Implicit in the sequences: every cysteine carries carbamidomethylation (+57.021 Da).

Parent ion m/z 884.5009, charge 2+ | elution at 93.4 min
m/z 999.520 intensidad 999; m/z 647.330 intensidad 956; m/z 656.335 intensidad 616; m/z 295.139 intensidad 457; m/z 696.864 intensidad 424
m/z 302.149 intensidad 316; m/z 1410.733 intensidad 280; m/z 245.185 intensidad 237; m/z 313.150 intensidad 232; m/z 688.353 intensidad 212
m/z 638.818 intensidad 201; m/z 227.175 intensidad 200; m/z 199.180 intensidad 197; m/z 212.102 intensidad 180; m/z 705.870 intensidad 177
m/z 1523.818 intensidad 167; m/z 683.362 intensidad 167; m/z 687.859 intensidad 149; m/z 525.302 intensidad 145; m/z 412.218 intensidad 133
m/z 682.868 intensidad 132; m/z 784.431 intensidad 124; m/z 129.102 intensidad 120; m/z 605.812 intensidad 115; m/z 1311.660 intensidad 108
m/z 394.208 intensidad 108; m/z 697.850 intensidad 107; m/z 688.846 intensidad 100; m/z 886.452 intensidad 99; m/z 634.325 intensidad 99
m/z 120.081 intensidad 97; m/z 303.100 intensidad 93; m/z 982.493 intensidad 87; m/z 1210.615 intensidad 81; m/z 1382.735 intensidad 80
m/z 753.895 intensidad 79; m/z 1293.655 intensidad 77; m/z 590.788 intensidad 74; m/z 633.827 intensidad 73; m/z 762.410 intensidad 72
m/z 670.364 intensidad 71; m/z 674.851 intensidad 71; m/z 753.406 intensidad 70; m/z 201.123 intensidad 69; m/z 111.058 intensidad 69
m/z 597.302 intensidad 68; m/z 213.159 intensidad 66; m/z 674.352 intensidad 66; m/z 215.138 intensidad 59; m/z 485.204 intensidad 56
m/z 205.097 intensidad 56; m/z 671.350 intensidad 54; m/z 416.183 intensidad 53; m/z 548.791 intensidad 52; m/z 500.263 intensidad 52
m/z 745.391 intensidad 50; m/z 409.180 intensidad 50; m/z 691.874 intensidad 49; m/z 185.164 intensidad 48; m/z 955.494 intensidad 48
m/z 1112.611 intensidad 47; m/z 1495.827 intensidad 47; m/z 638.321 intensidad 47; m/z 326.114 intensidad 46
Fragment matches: [(245.19, "y2"), (215.14, "b2"), (671.35, "b6"), (784.43, "b7"), (999.52, "b9"), (500.26, "b9++"), (548.79, "b10++"), (1210.62, "b11"), (605.81, "b11++"), (1311.66, "b12"), (656.34, "b12++"), (1410.73, "b13"), (705.87, "b13++"), (1523.82, "b14"), (762.41, "b14++"), (227.18, "y2-H2O"), (982.49, "b9-NH3"), (597.30, "b11-NH3++"), (1293.66, "b12-H2O"), (647.33, "b12-H2O++"), (696.86, "b13-H2O++"), (753.41, "b14-H2O++"), (753.90, "b14-NH3++"), (1382.74, "a13"), (1495.83, "a14"), (185.16, "VI-CO internal"), (201.12, "TV internal"), (212.10, "NP internal"), (213.16, "VI internal"), (295.14, "TNP-H2O internal"), (313.15, "TNP internal"), (412.22, "PNTV internal"), (525.30, "PNTVI internal")]
Top hit: LTDARNLTNPNTVIIL (very high)
Modifications: none
Formula: C77H134N22O25
Calculated monoisotopic mass: 1766.9890 Da
Mass error: -1.0 ppm
Cleavages seen: 9 of 15
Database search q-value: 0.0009
Protein's organism: Homo sapiens
Neutral mass: 1766.987 Da

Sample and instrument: Species sampled: Homo sapiens. Conditions of this sample: material: prefrontal cortex, sarkosyl-insoluble filament extract; clinical group: FTLD-TDP type C; extract: sarkosyl-insoluble, chymotrypsin digest; fraction: 1. Digestion was done with chymotrypsin. MS2 spectra: HCD, acquired on Q Exactive Plus.